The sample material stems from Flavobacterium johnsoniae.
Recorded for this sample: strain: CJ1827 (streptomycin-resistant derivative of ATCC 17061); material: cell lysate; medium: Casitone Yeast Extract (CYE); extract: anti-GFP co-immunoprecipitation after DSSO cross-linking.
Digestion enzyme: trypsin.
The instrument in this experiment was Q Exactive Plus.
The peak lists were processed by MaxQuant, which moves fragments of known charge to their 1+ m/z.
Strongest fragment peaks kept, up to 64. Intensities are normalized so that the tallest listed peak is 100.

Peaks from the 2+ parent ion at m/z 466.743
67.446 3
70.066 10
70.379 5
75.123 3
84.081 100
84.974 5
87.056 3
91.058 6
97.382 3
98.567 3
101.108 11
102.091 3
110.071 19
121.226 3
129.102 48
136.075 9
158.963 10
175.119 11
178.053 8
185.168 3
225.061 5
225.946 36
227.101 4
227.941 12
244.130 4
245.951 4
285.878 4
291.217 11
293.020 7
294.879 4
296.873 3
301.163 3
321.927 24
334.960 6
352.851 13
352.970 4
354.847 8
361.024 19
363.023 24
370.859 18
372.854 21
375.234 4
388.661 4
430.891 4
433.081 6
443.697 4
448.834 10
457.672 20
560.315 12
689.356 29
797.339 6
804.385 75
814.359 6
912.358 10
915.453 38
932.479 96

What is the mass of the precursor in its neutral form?
Multiplying (m/z − 1.00728) by 2 gives a neutral mass of 931.471 Da.

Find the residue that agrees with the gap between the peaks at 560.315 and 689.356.
Observed difference: 129.041. Matching residue: glutamate (E). Residue mass: 129.043.

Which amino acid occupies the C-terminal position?
R (arginine).

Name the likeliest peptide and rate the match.
KDEGQSIR 0.99

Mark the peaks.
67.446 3 unassigned
70.066 10 unassigned
70.379 5 unassigned
75.123 3 unassigned
84.081 100 immonium K-NH3
84.974 5 unassigned
87.056 3 unassigned
91.058 6 unassigned
97.382 3 unassigned
98.567 3 unassigned
101.108 11 a1
102.091 3 unassigned
110.071 19 unassigned
121.226 3 unassigned
129.102 48 unassigned
136.075 9 unassigned
158.963 10 unassigned
175.119 11 y1
178.053 8 unassigned
185.168 3 unassigned
225.061 5 unassigned
225.946 36 unassigned
227.101 4 b2-NH3
227.941 12 unassigned
244.130 4 b2
245.951 4 unassigned
285.878 4 unassigned
291.217 11 unassigned
293.020 7 unassigned
294.879 4 unassigned
296.873 3 unassigned
301.163 3 unassigned
321.927 24 unassigned
334.960 6 unassigned
352.851 13 unassigned
352.970 4 unassigned
354.847 8 unassigned
361.024 19 unassigned
363.023 24 unassigned
370.859 18 unassigned
372.854 21 unassigned
375.234 4 y3
388.661 4 unassigned
430.891 4 unassigned
433.081 6 unassigned
443.697 4 unassigned
448.834 10 unassigned
457.672 20 unassigned
560.315 12 y5
689.356 29 y6
797.339 6 unassigned
804.385 75 y7
814.359 6 unassigned
912.358 10 unassigned
915.453 38 unassigned
932.479 96 p